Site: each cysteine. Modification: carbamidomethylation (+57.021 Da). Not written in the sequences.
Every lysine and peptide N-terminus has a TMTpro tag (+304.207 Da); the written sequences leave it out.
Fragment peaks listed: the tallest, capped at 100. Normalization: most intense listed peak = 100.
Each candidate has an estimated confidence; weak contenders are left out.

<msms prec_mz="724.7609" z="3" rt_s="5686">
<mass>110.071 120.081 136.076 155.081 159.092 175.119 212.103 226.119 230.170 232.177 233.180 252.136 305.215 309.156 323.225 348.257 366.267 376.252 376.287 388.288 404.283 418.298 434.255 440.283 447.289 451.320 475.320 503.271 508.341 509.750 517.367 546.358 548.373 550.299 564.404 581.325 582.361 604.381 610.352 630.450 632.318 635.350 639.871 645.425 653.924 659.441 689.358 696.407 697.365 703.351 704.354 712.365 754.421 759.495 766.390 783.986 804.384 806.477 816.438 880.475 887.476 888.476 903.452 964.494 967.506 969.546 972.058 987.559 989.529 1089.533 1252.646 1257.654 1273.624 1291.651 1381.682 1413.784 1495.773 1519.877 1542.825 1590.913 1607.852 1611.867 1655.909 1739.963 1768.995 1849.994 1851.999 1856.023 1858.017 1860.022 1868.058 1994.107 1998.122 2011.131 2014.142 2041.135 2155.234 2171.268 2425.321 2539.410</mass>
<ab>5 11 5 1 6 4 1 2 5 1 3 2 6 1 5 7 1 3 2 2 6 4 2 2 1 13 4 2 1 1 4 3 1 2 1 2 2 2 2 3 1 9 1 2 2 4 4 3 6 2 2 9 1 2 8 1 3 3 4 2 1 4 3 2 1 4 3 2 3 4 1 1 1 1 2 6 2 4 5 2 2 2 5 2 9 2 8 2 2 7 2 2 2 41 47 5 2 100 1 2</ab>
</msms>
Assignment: none found
Observed mass: 2171.261 Da

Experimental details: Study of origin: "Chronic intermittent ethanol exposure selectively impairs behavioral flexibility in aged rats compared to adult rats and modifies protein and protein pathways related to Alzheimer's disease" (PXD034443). The sample derives from Rattus norvegicus. Recorded for this sample: material: hippocampus; time: aged (70 weeks old at start); tmt mix: ethanol gavage and water gavage rats; fraction: 5. Protease for the digest: trypsin. Which instrument? Q Exactive HF.